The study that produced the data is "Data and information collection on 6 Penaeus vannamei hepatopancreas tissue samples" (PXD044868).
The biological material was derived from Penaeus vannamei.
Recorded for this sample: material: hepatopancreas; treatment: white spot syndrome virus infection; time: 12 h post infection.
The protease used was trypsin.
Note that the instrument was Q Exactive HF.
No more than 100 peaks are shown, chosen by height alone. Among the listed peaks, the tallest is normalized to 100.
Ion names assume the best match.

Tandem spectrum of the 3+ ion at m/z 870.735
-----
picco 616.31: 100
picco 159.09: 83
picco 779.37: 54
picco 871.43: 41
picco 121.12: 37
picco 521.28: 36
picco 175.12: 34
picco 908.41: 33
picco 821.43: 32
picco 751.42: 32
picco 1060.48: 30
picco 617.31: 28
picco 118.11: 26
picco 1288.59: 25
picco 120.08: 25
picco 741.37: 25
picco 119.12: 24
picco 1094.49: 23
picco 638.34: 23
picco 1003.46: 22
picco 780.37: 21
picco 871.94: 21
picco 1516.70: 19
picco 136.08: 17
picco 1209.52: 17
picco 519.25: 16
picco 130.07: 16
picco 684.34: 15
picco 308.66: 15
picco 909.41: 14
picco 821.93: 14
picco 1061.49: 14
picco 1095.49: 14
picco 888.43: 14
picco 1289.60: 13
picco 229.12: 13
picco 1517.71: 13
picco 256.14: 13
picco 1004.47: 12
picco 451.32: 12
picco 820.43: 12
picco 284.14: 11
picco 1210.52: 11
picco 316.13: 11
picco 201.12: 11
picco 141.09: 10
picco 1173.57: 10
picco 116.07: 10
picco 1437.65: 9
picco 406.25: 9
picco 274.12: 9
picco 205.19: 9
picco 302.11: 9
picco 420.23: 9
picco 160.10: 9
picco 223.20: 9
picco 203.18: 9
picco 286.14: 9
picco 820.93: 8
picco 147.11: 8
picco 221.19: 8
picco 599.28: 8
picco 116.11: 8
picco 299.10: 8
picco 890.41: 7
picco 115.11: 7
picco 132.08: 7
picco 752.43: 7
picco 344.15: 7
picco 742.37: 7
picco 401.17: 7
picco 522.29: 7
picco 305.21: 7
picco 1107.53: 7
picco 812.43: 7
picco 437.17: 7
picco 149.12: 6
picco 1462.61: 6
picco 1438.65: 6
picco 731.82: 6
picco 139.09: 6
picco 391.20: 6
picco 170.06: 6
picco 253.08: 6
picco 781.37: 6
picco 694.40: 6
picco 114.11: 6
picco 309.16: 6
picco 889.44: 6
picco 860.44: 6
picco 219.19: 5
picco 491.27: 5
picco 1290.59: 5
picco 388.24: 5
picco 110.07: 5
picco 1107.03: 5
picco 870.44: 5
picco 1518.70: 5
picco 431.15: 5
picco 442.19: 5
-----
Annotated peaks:
m/z 175.12: y1 +R
m/z 391.20: y3 +TD
m/z 519.25: y5 +GA
m/z 616.31: y6 +P
m/z 308.66: y6++
m/z 779.37: y7 +Y
m/z 908.41: y8 +E
m/z 1094.49: y9 +W
m/z 1209.52: y10 +D
m/z 1437.65: y12 +DL
m/z 406.25: b1 +(itraq8)-T
m/z 521.28: b2 +D
m/z 684.34: b3 +Y
m/z 741.37: b4 +G
m/z 888.43: b5 +F
m/z 1003.46: b6 +D
m/z 1060.48: b7 +G
m/z 1173.57: b8 +L
m/z 1288.59: b9 +D
m/z 1516.70: b11 +LD
m/z 599.28: y6-NH3
m/z 890.41: y8-H2O
m/z 860.44: a5
m/z 201.12: int LD-CO
m/z 229.12: int LD
m/z 274.12: int DW-CO
m/z 286.14: int DGL
m/z 302.11: int DW
m/z 316.13: int WE
m/z 344.15: int DLD
m/z 401.17: int DGLD
m/z 442.19: int PGATD
m/z 136.08: Imm-Y
m/z 159.09: Imm-W
m/z 114.11: reporter ion
m/z 115.11: reporter ion
m/z 116.11: reporter ion
m/z 118.11: reporter ion
m/z 119.12: reporter ion
m/z 121.12: reporter ion
m/z 160.10: Imm-W isotope
m/z 309.16: y6++ isotope
m/z 522.29: b2 isotope
m/z 617.31: y6 isotope
m/z 742.37: b4 isotope
m/z 780.37: y7 isotope
m/z 781.37: y7 2nd isotope
m/z 889.44: b5 isotope
m/z 909.41: y8 isotope
m/z 1004.47: b6 isotope
m/z 1061.49: b7 isotope
m/z 1095.49: y9 isotope
m/z 1210.52: y10 isotope
m/z 1289.60: b9 isotope
m/z 1290.59: b9 2nd isotope
m/z 1438.65: y12 isotope
m/z 1517.71: b11 isotope
Peptide matches:
* (itraq8)-TDYGFDGLDLDWEYPGATDR (confidence 99%)
Modified residues: an iTRAQ 8-plex tag on the N-terminus | Formula: C110[13C]7H164N27[15N]O40 | Monoisotopic mass: 2609.1865 Da | Matched intensity: 69% | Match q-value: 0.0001